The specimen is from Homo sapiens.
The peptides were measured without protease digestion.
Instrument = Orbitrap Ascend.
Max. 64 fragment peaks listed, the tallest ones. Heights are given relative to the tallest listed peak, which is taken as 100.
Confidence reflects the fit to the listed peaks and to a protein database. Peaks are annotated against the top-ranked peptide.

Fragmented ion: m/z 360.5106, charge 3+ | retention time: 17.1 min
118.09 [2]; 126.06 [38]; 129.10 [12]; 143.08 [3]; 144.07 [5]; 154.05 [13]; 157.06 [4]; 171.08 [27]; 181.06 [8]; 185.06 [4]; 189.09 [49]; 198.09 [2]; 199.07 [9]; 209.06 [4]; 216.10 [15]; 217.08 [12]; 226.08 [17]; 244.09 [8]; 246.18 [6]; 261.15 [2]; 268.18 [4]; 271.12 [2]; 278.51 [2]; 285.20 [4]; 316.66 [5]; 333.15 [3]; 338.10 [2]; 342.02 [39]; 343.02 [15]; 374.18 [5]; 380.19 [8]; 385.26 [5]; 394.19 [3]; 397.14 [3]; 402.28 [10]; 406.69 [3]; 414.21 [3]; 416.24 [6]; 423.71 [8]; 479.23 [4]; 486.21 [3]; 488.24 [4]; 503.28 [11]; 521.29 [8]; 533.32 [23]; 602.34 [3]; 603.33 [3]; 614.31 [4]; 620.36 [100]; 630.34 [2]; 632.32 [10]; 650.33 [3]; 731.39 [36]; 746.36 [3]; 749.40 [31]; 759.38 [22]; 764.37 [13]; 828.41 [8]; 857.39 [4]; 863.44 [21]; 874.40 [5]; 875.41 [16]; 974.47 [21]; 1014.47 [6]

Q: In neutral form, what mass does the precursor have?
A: 1078.510 Da. Working: subtract the proton mass 1.00728 from the m/z, then multiply by 3.

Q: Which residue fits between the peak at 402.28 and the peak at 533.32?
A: Gap of 131.04 observed, consistent with residue mass 131.04 for methionine (M).

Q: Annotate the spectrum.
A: y1 +V 118.09 | y2 +K 246.18 | y3 +R 402.28 | y4 +M 533.32 | y5 +S 620.36 | y6 +E 749.40 | y7 +N 863.44 | b2 +SE 217.08 | y3-NH3 385.26 | y5-H2O 602.34 | y5-NH3 603.33 | y6-H2O 731.39 | y7-NH3++ 423.71 | y8-H2O 974.47 | b2-H2O 199.07 | a2 189.09 | internal EN-CO 216.10 | internal EN-H2O 226.08 | internal EN 244.09 | internal RK 285.20 | internal MRK 416.24 | internal SMRK 503.28

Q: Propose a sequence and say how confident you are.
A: SENESMRKV
ID confidence: confident, 99%

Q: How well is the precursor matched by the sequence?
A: The error is +2.1 ppm relative to the theoretical m/z of 360.5098.

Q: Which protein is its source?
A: FH2 domain-containing protein 1 (FHDC1, Q9C0D6), residues 897 to 905.